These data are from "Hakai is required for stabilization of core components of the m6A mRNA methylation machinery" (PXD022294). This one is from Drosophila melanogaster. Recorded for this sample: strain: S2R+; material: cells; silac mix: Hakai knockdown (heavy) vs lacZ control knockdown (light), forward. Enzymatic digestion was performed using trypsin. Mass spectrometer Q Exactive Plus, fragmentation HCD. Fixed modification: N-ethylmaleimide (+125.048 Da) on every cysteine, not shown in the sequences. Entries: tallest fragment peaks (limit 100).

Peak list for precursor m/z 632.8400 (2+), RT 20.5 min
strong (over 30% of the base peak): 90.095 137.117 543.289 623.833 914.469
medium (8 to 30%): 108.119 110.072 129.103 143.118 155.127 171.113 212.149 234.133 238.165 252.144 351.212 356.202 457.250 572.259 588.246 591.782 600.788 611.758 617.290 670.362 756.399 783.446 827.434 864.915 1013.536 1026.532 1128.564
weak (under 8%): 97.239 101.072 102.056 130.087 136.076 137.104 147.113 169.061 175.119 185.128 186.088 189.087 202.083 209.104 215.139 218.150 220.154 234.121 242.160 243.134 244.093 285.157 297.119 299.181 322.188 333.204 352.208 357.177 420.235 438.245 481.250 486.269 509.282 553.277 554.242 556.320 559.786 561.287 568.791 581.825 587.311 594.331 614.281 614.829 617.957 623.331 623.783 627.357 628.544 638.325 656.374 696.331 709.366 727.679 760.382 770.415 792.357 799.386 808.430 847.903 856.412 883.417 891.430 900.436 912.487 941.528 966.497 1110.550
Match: K(+8)DVSAEAVTGSGK(+8)
Confidence: secure, 99%
Mods: a heavy SILAC label on K1 and a heavy SILAC label on K13; Elemental formula: C39[13C]12H89N11[15N]4O21; Theoretical neutral mass: 1263.6641 Da; Explained intensity: 43%; Bond coverage: 12 of 12; Source protein: Probable ATP-dependent RNA helicase DDX55 homolog (CG9630, Q9VHU1); Position in protein: 45-57; Measured neutral mass: 1263.665 Da; Stretches of unproven order: none
Assigned peaks:
Imm-E 102.056
y1-18 137.117
y1 155.127
internal-GSG 202.083
y2 212.149
b2-18 234.133
b2 252.144
y3 299.181
b3-18 333.204
b3 351.212
y4 356.202
b4-18 420.235
b4 438.245
y5 457.250
b5 509.282
y6 556.320
p-18^2+ 623.833
y7 627.357
b6 638.325
b7 709.366
y8 756.399
b8 808.430
y9 827.434
y10 914.469
b10 966.497
y11 1013.536
b12 1110.550
y12 1128.564